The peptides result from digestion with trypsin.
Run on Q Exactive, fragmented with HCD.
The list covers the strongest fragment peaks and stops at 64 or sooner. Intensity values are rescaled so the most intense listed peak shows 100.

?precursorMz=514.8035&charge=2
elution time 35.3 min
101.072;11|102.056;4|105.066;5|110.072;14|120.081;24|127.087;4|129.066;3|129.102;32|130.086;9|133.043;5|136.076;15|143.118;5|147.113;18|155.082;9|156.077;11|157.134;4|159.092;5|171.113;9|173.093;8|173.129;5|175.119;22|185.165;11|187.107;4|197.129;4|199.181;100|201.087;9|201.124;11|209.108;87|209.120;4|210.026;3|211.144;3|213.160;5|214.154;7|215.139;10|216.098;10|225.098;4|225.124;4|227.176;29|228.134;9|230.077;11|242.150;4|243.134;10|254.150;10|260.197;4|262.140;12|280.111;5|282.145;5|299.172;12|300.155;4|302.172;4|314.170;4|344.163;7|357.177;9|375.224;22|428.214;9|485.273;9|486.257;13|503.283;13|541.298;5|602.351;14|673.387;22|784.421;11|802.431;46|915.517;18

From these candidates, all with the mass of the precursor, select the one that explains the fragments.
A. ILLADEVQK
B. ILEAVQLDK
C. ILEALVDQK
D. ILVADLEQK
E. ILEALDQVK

B, which is ILEAVQLDK.

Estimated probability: 99%
Labelled peaks: [(199.181, "a2"), (802.431, "y7"), (129.102, "y1-18"), (227.176, "b2"), (375.224, "y3"), (673.387, "y6"), (147.113, "y1"), (915.517, "y8"), (602.351, "y5"), (503.283, "y4"), (486.257, "y4-17"), (299.172, "int AVQ"), (262.140, "y2"), (101.072, "imm(Q)"), (784.421, "y7-18"), (243.134, "int LE"), (215.139, "int LE-28"), (201.087, "int EA"), (130.086, "y1-17"), (428.214, "int EAVQ"), (357.177, "int QLD"), (228.134, "int VQ"), (485.273, "y4-18"), (171.113, "int AV"), (173.093, "int EA-28"), (214.154, "int QL-28"), (282.145, "int EAV-18"), (143.118, "int AV-28"), (102.056, "imm(E)"), (300.155, "int EAV"), (314.170, "int LEA"), (242.150, "int QL"), (225.124, "int LE-18")]